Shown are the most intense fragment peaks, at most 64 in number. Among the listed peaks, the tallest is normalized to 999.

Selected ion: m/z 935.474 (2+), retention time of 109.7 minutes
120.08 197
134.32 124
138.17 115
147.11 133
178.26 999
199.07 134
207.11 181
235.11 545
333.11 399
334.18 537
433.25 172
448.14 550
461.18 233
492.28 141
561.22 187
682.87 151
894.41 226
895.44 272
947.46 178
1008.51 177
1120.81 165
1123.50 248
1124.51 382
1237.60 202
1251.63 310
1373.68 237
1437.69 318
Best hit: SFVVWDQIINSISSM(+15.99)K
Match probability: 90%
Modified residues: oxidation on M15; Elemental formula: C84H132N20O26S; Calculated mass: 1868.9342 Da; Neutral mass: 1868.933 Da; Order taken from the database: S1-F2, D6-I8, I9-M15
Identified fragments: 120.08: immonium F | 147.11: y1 | 207.11: a2 | 235.11: b2 | 334.18: b3 | 433.25: b4 | 895.44: y8 | 1251.63: y11 | 1437.69: y12

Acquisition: Conditions of this sample: organism: Saccharomyces cerevisiae. The peptides come from proteins digested with trypsin. Fragmentation = HCD.